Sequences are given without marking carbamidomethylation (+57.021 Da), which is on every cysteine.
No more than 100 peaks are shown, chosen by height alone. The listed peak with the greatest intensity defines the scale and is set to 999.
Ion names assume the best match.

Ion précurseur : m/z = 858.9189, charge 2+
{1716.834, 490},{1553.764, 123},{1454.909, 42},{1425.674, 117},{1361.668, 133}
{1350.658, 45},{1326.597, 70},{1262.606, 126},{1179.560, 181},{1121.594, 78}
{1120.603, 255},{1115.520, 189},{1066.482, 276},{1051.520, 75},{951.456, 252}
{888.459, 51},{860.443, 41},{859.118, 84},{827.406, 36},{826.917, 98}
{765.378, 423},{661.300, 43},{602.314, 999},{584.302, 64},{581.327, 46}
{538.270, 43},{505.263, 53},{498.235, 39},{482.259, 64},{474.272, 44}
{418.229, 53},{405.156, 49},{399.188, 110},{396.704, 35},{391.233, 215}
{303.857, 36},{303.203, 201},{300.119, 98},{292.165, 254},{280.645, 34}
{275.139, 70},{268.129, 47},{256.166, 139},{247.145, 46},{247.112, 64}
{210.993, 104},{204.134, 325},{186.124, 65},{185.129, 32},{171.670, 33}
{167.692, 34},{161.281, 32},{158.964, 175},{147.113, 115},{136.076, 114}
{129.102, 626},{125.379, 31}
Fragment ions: y1 147.113, y2 204.134, y3 303.203, y4 418.229, y5 505.263, y6 602.314, y7 765.378, y8 951.456, y9 1066.482, y10 1179.560, y11 1326.597, y12 1425.674, y13 1553.764, b2 292.165, b3 391.233, b4 538.270, b8 1115.520, y1-H2O 129.102, y2-H2O 186.124, y6-H2O 584.302, y11-CH4SO 1262.606, y12-CH4SO 1361.668, b2-NH3 275.139, b4-CH4SO 474.272, b7-CH4SO 888.459, b8-CH4SO 1051.520, precursor-CH4SO^2 826.917, precursor 1716.834, int VM(+15.99) 247.112, int PSD 300.119, int PSDV 399.188, imm. Y 136.076
Sequence: YKVM(+15.99)IDWYPSDVGK
ID confidence: 99%
Other possibilities: none found
PTMs: oxidation on M4
Elemental formula: C80H117N17O23S
Calculated monoisotopic mass: 1715.8229 Da
Precursor mass error: +0.2 ppm
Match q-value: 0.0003
Protein match: Peptide/opine/nickel ABC uptake transporter, substrate-binding protein (NCAV_0776, A0A2K5AQR5)
Location: 820-833
Organism: Candidatus Nitrosocaldus
Measured neutral mass: 1715.823 Da
Order not fixed by the main ion series: none

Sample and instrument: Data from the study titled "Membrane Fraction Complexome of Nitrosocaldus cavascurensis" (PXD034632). Material from Candidatus Nitrosocaldus cavascurensis was analysed. Sample details: material: cell membrane fraction; medium: freshwater medium with 1 mM ammonium chloride and 1 mM pyruvate; setting: bioreactor batch culture at 68 °C, pH 7.0; extract: n-dodecyl-beta-D-maltoside solubilized membrane proteins, blue-native PAGE gel bands. The digestion used trypsin. Recorded on Q Exactive HF. Note that fragments of known charge are reported as if singly charged.